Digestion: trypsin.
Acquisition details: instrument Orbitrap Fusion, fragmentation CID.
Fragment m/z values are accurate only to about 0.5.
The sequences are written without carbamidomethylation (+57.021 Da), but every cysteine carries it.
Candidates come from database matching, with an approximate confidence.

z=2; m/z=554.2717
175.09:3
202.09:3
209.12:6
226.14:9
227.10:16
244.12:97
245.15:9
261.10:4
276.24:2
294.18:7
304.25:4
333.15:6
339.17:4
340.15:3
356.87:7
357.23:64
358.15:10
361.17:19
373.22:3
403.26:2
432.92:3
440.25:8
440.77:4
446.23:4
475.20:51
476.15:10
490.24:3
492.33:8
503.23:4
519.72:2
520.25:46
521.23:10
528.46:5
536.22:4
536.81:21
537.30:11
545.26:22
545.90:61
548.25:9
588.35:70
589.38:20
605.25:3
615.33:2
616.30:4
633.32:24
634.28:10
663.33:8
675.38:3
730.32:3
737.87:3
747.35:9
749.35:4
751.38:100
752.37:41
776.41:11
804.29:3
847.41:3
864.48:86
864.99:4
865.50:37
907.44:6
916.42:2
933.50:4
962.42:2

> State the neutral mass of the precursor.
1106.529 Da, obtained as 2 × (m/z − 1.00728).

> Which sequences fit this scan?
- DQLYLNGER (confidence 99%)

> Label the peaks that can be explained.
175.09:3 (y1)
202.09:3 (unknown)
209.12:6 (unknown)
226.14:9 (b2-H2O)
227.10:16 (b2-NH3)
244.12:97 (b2)
245.15:9 (unknown)
261.10:4 (unknown)
276.24:2 (unknown)
294.18:7 (unknown)
304.25:4 (y2)
333.15:6 (unknown)
339.17:4 (b3-H2O)
340.15:3 (unknown)
356.87:7 (unknown)
357.23:64 (b3)
358.15:10 (b3 M+1)
361.17:19 (y3)
373.22:3 (unknown)
403.26:2 (unknown)
432.92:3 (y7^2)
440.25:8 (unknown)
440.77:4 (unknown)
446.23:4 (unknown)
475.20:51 (y4)
476.15:10 (y4 M+1)
490.24:3 (unknown)
492.33:8 (unknown)
503.23:4 (b4-NH3)
519.72:2 (unknown)
520.25:46 (b4)
521.23:10 (b4 M+1)
528.46:5 (unknown)
536.22:4 (unknown)
536.81:21 (unknown)
537.30:11 (unknown)
545.26:22 (prec-H2O^2)
545.90:61 (unknown)
548.25:9 (unknown)
588.35:70 (y5)
589.38:20 (y5 M+1)
605.25:3 (unknown)
615.33:2 (b5-H2O)
616.30:4 (b5-NH3)
633.32:24 (b5)
634.28:10 (b5 M+1)
663.33:8 (unknown)
675.38:3 (unknown)
730.32:3 (b6-NH3)
737.87:3 (unknown)
747.35:9 (b6)
749.35:4 (unknown)
751.38:100 (y6)
752.37:41 (y6 M+1)
776.41:11 (a7)
804.29:3 (b7)
847.41:3 (y7-NH3)
864.48:86 (y7)
864.99:4 (unknown)
865.50:37 (unknown)
907.44:6 (unknown)
916.42:2 (b8-NH3)
933.50:4 (b8)
962.42:2 (unknown)

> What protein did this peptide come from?
T-complex protein 1 subunit alpha (AB1Y20_007329, A0AB34IV01), residues 6 to 14.